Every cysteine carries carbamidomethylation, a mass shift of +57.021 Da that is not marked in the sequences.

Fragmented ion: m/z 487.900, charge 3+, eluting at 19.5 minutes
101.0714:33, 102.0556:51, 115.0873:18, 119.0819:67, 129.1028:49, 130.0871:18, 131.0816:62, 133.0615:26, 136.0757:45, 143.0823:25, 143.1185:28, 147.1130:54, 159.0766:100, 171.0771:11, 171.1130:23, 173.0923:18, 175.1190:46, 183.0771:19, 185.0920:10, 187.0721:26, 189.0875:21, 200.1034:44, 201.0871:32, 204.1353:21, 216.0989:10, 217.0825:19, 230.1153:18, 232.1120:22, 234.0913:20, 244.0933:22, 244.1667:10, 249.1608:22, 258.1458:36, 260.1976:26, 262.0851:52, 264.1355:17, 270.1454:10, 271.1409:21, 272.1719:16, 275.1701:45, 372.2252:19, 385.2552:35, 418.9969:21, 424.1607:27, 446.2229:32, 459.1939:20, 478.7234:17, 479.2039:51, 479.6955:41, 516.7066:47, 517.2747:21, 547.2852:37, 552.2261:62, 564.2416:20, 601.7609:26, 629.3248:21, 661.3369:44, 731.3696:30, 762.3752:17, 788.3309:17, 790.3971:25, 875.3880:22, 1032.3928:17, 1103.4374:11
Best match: SAAQAAAQ(+0.98)TNSNAAGK
Confidence in the match: low
Could also be: SAAQ(+0.98)AAAQTNSNAAGK - low
These differ only in where the modification sits.
Protein: SERPINE1 mRNA-binding protein 1 (SERBP1, Q8NC51)
Taxon: Homo sapiens
Matched peaks, assuming the first:
- y1 +K, 147.1130
- y2 +G, 204.1353
- y3 +A, 275.1701
- y6 +SNA, 547.2852
- y7 +N, 661.3369
- y8 +T, 762.3752
- b2 +SA, 159.0766
- b3 +A, 230.1153
- y1-H2O, 129.1028
- y1-NH3, 130.0871
- y3-NH3, 258.1458
- a2, 131.0816
- AAG internal, 200.1034
- AAQ internal, 271.1409
- imm Q, 101.0714

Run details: The sample under study is from Homo sapiens. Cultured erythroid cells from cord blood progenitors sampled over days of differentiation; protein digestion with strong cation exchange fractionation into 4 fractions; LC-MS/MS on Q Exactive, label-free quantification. The protease used was trypsin. Fragmented using HCD.